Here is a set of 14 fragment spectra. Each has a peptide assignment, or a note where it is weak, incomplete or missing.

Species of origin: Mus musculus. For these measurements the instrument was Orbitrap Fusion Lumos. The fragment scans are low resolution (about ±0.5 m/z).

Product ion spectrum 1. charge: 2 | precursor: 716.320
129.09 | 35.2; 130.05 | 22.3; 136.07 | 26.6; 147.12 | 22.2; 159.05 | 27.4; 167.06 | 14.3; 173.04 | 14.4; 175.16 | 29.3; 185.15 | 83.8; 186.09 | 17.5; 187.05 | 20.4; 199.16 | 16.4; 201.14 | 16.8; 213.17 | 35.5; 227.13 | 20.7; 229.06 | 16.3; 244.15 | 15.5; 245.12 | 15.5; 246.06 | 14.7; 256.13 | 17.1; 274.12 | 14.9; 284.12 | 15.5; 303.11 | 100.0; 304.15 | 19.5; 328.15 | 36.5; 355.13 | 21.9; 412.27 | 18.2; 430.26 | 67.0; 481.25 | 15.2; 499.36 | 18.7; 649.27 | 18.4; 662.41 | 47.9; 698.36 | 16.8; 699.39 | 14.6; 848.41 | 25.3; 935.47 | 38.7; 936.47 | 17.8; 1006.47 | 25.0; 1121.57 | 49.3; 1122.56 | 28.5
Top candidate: VLDASWYS[Phospho]PGTR, probability 99%
Formula: C61H91N16O22P
Calculated monoisotopic mass: 1430.6231 Da
Observed mass: 1430.625 Da
Assigned peaks:
- y1 +R, 175.16
- y4 +PGT, 430.26
- b2 +VL, 213.17
- b3 +D, 328.15
- y4-H2O, 412.27
- y5-H3PO4, 499.36
- y6-H3PO4, 662.41
- y7-H3PO4, 848.41
- y8-H3PO4, 935.47
- y9-H3PO4, 1006.47
- y10-H3PO4, 1121.57
- a2, 185.15
- imm Y, 136.07
- imm W, 159.05
- y8-H3PO4+i, 936.47
- y10-H3PO4+i, 1122.56

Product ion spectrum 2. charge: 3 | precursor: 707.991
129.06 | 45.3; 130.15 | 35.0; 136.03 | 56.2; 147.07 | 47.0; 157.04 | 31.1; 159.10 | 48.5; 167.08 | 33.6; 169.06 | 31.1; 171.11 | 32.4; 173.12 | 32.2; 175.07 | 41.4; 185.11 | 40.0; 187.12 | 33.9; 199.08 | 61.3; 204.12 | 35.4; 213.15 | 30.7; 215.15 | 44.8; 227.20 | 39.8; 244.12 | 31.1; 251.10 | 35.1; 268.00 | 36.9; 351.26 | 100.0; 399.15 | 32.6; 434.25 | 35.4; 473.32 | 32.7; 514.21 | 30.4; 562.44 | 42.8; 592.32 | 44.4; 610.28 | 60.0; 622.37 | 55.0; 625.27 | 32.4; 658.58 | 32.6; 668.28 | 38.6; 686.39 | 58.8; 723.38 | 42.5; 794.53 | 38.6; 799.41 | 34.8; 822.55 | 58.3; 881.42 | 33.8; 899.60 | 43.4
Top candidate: unknown
Observed mass: 2120.951 Da

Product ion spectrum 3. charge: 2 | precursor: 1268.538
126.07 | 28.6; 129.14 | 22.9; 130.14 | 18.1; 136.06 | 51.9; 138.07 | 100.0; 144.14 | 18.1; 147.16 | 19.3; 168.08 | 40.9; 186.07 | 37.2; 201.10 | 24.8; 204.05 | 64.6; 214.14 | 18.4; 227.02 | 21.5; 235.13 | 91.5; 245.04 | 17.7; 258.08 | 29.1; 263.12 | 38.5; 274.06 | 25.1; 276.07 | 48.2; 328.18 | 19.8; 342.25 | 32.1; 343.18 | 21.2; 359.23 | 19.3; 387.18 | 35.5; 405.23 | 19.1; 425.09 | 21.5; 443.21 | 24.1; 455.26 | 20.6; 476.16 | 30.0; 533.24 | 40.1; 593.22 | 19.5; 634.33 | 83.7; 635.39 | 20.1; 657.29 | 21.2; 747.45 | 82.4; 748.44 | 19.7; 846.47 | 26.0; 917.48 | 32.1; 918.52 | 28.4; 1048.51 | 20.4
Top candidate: YVEDTDGSS[Phospho]PEDLMAVLTGAEEK, probability 60%; or YVEDTDGS[Phospho]SPEDLMAVLTGAEEK, probability 25%; or YVEDT[Phospho]DGSSPEDLMAVLTGAEEK, probability 10%
Observed mass: 2535.061 Da
Assigned peaks for the leading candidate:
- y1 +K, 147.16
- y2 +E, 276.07
- y3 +E, 405.23
- y4 +A, 476.16
- y5 +G, 533.24
- y6 +T, 634.33
- y7 +L, 747.45
- y8 +V, 846.47
- y9 +A, 917.48
- y10 +M, 1048.51
- b2 +YV, 263.12
- y1-H2O, 129.14
- y2-H2O, 258.08
- y3-H2O, 387.18
- b2-H2O, 245.04
- a2, 235.13
- y6+i, 635.39
- y7+i, 748.44

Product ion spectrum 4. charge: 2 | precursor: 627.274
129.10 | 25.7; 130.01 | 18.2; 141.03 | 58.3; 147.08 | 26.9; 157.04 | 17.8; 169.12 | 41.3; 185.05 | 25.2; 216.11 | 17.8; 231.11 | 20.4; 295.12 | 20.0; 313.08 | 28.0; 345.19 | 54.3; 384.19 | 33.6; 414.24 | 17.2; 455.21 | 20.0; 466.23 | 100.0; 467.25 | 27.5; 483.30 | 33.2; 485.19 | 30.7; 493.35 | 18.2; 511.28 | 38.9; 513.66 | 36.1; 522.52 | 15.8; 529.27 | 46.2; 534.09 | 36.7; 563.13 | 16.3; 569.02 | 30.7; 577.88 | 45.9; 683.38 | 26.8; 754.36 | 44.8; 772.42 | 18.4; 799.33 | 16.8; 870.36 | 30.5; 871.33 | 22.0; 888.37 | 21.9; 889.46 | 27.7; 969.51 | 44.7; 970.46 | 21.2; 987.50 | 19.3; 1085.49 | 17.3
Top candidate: APSQAAESS[Phospho]PTK, probability 85%; or APSQAAES[Phospho]SPTK, probability 15%
Formula: C48H81N14O23P
Calculated monoisotopic mass: 1252.5337 Da
Observed mass: 1252.533 Da
Assigned peaks for the leading candidate:
- y1 +K, 147.08
- y3 +PT, 345.19
- y7, 799.33
- y8 +A, 870.36
- y10 +SQ, 1085.49
- b2 +AP, 169.12
- b4 +SQ, 384.19
- b5 +A, 455.21
- y1-H2O, 129.10
- y2-NH3, 231.11
- y4-H3PO4, 414.24
- y8-H3PO4, 772.42
- y10-H3PO4, 987.50
- a2, 141.03
- precursor-H3PO4(2+), 577.88

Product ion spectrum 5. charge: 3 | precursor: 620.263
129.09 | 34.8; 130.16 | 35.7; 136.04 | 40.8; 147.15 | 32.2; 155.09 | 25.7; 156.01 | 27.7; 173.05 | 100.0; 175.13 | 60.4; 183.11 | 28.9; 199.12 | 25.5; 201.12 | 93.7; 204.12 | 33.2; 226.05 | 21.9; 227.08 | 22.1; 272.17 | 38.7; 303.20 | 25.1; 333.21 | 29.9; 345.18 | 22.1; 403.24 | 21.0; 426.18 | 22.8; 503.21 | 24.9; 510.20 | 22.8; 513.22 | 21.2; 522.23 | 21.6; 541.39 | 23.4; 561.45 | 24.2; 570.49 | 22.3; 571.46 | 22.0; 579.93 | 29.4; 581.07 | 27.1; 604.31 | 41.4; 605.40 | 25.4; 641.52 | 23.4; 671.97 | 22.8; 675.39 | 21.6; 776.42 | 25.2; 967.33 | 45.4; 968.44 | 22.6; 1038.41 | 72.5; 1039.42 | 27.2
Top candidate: EAAEMEGS[Phospho]PTTATAVEGK, probability 80%; or EAAEMEGSPT[Phospho]TATAVEGK, probability 20%
Observed mass: 1857.767 Da
Assigned peaks for the leading candidate:
- y1 +K, 147.15
- y2 +G, 204.12
- y3 +E, 333.21
- y5 +AV, 503.21
- y6 +T, 604.31
- y7 +A, 675.39
- y8 +T, 776.42
- b2 +EA, 201.12
- b3 +A, 272.17
- y1-H2O, 129.09
- y11-H3PO4(2+), 522.23
- b2-H2O, 183.11
- a2, 173.05

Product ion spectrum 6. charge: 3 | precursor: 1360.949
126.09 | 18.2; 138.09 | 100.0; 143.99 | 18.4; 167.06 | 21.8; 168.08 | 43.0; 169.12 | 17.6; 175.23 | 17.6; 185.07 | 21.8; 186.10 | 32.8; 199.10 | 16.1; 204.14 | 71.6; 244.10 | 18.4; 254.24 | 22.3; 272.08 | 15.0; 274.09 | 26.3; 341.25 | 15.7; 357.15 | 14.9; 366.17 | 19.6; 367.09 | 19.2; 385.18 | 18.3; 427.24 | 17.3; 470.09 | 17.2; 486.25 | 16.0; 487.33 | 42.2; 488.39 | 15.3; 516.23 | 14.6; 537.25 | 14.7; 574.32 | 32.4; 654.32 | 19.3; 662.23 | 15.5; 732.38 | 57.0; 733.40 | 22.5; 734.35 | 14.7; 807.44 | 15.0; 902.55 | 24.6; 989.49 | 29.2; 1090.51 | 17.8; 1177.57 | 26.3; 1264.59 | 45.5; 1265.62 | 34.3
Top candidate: no peptide assigned
Observed mass: 4079.825 Da

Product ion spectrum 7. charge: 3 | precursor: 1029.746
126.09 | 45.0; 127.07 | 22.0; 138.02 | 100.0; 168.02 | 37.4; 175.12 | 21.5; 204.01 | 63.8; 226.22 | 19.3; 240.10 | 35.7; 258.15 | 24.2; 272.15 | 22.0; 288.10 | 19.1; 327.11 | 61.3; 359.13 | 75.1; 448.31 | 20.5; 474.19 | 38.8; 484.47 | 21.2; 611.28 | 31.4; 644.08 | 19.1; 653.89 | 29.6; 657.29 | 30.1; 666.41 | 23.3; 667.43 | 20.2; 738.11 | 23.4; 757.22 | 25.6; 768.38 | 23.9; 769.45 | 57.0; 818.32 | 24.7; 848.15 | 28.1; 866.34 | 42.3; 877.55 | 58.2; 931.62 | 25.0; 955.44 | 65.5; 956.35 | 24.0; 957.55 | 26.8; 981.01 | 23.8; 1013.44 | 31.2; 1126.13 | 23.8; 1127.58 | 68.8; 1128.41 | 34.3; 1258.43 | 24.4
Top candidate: no confident match
Observed mass: 3086.216 Da

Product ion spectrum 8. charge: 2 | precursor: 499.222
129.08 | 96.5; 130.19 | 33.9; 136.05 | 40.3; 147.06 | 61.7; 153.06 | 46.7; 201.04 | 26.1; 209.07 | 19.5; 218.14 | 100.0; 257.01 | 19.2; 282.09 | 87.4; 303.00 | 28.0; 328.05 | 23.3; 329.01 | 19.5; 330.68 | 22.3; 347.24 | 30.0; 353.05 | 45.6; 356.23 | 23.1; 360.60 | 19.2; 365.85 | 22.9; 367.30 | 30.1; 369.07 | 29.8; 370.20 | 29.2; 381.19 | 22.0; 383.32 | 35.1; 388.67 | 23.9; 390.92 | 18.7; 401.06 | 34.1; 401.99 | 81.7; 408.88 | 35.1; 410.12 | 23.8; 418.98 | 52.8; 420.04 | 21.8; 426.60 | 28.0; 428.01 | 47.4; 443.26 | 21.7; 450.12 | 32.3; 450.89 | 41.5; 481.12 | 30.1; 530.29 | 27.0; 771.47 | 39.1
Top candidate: KDGS[Phospho]PSQAK, probability 98%
Formula: C37H65N12O18P
Calculated monoisotopic mass: 996.4277 Da
Observed mass: 996.429 Da
Assigned peaks:
- y1 +K, 147.06
- y2 +A, 218.14
- y5 +PSQ, 530.29
- b7(2+), 390.92
- y1-H2O, 129.08
- y2-NH3, 201.04
- y3-H2O, 328.05
- y8-H3PO4, 771.47
- precursor-H3PO4(2+), 450.12

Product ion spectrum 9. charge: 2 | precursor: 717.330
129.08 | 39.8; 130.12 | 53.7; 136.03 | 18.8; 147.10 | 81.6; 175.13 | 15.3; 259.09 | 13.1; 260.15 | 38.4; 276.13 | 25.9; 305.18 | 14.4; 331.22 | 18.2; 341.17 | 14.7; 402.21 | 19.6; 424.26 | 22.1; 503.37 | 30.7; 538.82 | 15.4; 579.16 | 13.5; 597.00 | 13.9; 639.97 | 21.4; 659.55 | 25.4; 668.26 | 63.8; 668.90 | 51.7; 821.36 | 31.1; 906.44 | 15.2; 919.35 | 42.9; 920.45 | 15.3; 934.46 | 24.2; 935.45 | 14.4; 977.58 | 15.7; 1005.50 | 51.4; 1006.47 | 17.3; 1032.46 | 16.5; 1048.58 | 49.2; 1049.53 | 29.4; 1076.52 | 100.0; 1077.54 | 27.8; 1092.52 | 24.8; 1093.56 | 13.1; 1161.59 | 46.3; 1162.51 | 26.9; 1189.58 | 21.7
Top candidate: [Acetyl]-TKNNLAS[Phospho]C[Carbamidomethyl]YLK, probability 65%; or [Acetyl]-TKNNLASC[Carbamidomethyl]Y[Phospho]LK, probability 35%
Observed mass: 1432.645 Da
Assigned peaks for the leading candidate:
- y1 +K, 147.10
- y2 +L, 260.15
- y6, 821.36
- y7 +L, 934.46
- y8 +N, 1048.58
- y9 +N, 1162.51
- y1-H2O, 129.08
- y1-NH3, 130.12
- y6-H2O(2+), 402.21
- y10-H3PO4(2+), 597.00
- b9-H3PO4, 1076.52
- b9-H3PO4(2+), 538.82
- b10-H3PO4, 1189.58
- precursor-H3PO4(2+), 668.26
- imm Y, 136.03
- y7+i, 935.45
- y8+i, 1049.53
- b9-H3PO4+i, 1077.54

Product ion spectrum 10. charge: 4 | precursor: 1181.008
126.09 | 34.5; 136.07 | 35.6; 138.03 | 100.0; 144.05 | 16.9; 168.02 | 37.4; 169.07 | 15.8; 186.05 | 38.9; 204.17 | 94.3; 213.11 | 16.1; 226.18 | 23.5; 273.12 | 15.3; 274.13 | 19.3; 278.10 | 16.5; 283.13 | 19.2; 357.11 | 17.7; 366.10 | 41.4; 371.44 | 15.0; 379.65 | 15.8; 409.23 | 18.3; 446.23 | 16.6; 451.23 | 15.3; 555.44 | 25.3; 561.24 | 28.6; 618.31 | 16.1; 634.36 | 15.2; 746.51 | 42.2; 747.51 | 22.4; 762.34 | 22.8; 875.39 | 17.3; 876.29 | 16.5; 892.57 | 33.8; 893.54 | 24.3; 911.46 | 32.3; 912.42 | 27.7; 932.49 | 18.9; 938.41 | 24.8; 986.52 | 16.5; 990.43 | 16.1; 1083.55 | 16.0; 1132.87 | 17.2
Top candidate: unknown
Observed mass: 4720.003 Da

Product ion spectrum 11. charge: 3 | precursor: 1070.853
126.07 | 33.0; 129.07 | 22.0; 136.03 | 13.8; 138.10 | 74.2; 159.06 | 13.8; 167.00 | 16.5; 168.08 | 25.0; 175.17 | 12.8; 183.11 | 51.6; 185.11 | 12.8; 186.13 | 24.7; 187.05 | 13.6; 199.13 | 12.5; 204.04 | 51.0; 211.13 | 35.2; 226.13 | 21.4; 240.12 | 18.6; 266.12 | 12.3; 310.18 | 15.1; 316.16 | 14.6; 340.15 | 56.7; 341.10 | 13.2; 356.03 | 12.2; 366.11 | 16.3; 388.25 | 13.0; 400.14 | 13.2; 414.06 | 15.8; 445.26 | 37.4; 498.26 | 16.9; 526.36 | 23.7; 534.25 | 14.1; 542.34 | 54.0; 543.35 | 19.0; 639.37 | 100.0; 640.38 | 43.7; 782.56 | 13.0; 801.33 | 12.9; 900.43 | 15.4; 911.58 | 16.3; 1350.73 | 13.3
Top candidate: no confident match
Observed mass: 3209.537 Da

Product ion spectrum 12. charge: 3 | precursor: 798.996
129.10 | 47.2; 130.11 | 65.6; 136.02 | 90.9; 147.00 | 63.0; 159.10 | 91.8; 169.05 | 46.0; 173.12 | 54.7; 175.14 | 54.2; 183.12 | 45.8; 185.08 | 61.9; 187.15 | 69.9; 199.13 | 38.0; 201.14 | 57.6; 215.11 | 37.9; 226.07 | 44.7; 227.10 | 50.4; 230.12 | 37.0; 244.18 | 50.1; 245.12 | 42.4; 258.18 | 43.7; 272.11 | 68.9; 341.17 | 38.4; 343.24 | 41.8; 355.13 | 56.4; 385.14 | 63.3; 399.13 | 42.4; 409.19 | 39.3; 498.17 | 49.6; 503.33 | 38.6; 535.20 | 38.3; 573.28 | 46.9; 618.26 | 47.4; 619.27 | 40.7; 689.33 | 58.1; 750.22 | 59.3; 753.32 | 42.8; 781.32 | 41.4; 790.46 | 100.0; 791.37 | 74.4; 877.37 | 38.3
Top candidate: no confident match
Observed mass: 2393.966 Da

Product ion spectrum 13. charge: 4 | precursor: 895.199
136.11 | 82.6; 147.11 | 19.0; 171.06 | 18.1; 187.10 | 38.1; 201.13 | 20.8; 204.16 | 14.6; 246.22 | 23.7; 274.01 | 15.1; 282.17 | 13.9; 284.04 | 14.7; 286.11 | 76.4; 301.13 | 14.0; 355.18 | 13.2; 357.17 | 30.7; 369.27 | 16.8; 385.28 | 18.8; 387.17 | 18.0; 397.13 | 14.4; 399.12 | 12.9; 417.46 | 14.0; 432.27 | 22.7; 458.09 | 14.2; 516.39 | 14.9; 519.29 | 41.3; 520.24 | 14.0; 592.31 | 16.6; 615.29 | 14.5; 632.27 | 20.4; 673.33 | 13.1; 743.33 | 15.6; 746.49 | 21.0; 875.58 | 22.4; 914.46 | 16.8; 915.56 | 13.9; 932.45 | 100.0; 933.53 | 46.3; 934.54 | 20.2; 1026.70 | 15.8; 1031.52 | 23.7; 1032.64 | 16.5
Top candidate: no confident match
Observed mass: 3576.767 Da

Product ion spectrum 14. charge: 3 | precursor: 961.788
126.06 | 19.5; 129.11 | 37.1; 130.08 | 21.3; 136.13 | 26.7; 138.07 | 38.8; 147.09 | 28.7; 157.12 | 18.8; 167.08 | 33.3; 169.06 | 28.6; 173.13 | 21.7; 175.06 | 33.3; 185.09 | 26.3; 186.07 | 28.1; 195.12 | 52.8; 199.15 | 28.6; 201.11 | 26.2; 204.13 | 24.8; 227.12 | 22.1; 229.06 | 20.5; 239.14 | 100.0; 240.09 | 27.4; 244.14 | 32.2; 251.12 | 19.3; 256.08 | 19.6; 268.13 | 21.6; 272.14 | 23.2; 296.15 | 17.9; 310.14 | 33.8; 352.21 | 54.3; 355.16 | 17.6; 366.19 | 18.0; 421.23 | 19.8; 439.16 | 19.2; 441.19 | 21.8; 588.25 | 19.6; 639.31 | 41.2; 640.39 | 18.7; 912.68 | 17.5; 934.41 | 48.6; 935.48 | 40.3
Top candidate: no confident match
Observed mass: 2882.342 Da